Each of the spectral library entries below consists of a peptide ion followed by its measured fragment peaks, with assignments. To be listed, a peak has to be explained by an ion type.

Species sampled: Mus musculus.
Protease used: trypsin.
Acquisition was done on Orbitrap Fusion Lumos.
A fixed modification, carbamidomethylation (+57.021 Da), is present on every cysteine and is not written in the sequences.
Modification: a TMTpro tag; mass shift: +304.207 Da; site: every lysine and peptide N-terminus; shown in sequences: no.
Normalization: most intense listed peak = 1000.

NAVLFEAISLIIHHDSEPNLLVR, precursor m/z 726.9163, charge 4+
moz=1316.678 y=197 assignment=y11+
moz=1179.621 y=339 assignment=y10+
moz=1042.551 y=277 assignment=y9+
moz=978.562 y=89 assignment=b6+
moz=927.535 y=252 assignment=y8+
moz=871.979 y=83 assignment=y15++
moz=711.454 y=223 assignment=y6+
moz=702.450 y=795 assignment=b4+
moz=658.841 y=136 assignment=y11++
moz=589.365 y=810 assignment=b3+
moz=490.296 y=583 assignment=b2+
moz=462.302 y=65 assignment=a2+
moz=419.259 y=158 assignment=b1+
moz=390.207 y=54 assignment=internal LFE
moz=348.159 y=72 assignment=internal FEA
moz=314.207 y=75 assignment=internal ISL
moz=277.120 y=193 assignment=internal FE
moz=275.127 y=60 assignment=internal HH
moz=261.161 y=69 assignment=internal LF
moz=253.094 y=59 assignment=internal HD
moz=249.126 y=87 assignment=internal FE-CO
moz=233.166 y=57 assignment=internal LF-CO
moz=201.125 y=84 assignment=internal IS
moz=175.121 y=111 assignment=y1+
moz=120.081 y=1000 assignment=imm. F
moz=110.072 y=310 assignment=imm. H
moz=102.056 y=121 assignment=imm. E
Confidence: 0.99

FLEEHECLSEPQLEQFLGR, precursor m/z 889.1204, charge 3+
moz=1416.742 y=90 assignment=y12+
moz=1303.672 y=233 assignment=y11+
moz=1087.594 y=661 assignment=y9+
moz=960.497 y=83 assignment=b5+
moz=862.479 y=129 assignment=y7+
moz=823.452 y=896 assignment=b4+
moz=749.411 y=77 assignment=y6+
moz=694.410 y=239 assignment=b3+
moz=625.307 y=229 assignment=b7++
moz=620.356 y=110 assignment=y5+
moz=545.283 y=417 assignment=b6++
moz=480.762 y=279 assignment=b5++
moz=452.286 y=212 assignment=b1+
moz=339.207 y=84 assignment=internal PQL
moz=305.216 y=123 assignment=intact tag
moz=267.109 y=129 assignment=internal EH
moz=232.143 y=115 assignment=y2+
moz=226.121 y=180 assignment=internal PQ
moz=175.121 y=120 assignment=y1+
moz=120.081 y=151 assignment=imm. F
moz=110.072 y=1000 assignment=imm. H
Confidence: 0.99

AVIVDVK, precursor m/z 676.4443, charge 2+
moz=901.573 y=204 assignment=b6+
moz=802.503 y=810 assignment=b5+
moz=764.494 y=290 assignment=y4+
moz=687.470 y=228 assignment=b4+
moz=665.416 y=255 assignment=y3+
moz=648.399 y=217 assignment=y3-NH3+
moz=588.407 y=629 assignment=b3+
moz=550.390 y=539 assignment=y2+
moz=475.322 y=815 assignment=b2+
moz=451.320 y=656 assignment=y1+
moz=376.253 y=709 assignment=b1+
moz=348.256 y=192 assignment=a1+
moz=305.215 y=1000 assignment=intact tag
Confidence: 0.99

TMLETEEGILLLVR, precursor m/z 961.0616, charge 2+
moz=1515.854 y=382 assignment=y13+
moz=1384.809 y=392 assignment=y12+
moz=1308.681 y=210 assignment=b9+
moz=1271.728 y=395 assignment=y11+
moz=1195.592 y=682 assignment=b8+
moz=1142.682 y=675 assignment=y10+
moz=1138.563 y=201 assignment=b7+
moz=1009.534 y=216 assignment=b6+
moz=912.594 y=564 assignment=y8+
moz=880.476 y=226 assignment=b5+
moz=783.547 y=1000 assignment=y7+
moz=779.435 y=495 assignment=b4+
moz=650.390 y=342 assignment=b3+
moz=613.443 y=131 assignment=y5+
moz=537.304 y=410 assignment=b2+
moz=500.359 y=181 assignment=y4+
moz=406.264 y=594 assignment=b1+
moz=387.271 y=170 assignment=y3+
moz=305.216 y=308 assignment=intact tag
moz=257.162 y=136 assignment=y2-NH3+
moz=227.176 y=134 assignment=internal IL
moz=175.120 y=968 assignment=y1+
Confidence: 0.99